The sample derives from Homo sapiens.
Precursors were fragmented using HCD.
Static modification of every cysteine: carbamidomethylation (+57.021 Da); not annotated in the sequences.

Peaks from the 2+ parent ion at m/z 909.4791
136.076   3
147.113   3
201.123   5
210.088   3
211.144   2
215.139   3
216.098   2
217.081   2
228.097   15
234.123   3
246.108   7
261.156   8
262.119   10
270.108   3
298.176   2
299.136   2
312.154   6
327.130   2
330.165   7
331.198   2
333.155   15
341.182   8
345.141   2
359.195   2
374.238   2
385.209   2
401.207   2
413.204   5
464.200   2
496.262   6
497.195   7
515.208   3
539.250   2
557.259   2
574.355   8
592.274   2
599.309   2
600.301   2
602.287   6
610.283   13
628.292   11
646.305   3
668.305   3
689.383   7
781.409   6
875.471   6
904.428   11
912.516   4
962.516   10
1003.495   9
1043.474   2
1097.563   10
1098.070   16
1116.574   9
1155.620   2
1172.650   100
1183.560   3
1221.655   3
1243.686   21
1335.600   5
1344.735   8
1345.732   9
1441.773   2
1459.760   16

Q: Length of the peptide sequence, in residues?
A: 18 residues in total.

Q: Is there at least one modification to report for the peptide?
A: No.

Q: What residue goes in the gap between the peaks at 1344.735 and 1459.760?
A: With a residue mass of 115.027, aspartate (D) matches the gap of 115.025.

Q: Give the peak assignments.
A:
y1+	147.113
y2+	261.156
y3+	374.238
y5+	574.355
y6+	689.383
y9+	962.516
y11+	1172.650
y12+	1243.686
y13+	1344.735
y14+	1459.760
b3+	246.108
b4+	359.195
b7+	646.305
y11-NH3+	1155.620
b3-H2O+	228.097
b4-H2O+	341.182
b6-H2O+	557.259
b7-H2O+	628.292
a4+	331.198
int(LS)	201.123
int(PL)	211.144
int(TI)	215.139
int(DT)	217.081
int(PLS)	298.176
int(TID-H2O)	312.154
int(TID)	330.165
int(PLSS)	385.209
y13+ 13C	1345.732

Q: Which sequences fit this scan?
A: GSTIDTAPLSSVDSLINK (prob. 0.99)

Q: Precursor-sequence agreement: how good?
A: Expected m/z 909.4782; deviation +1.0 ppm.

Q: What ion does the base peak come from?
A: The peak at m/z 1172.650 belongs to y11+, i.e. the last 11 residues (PLSSVDSLINK), charge 1+.

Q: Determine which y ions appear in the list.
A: y1, y2, y3, y5, y6, y9, y11, y12, y13 and y14.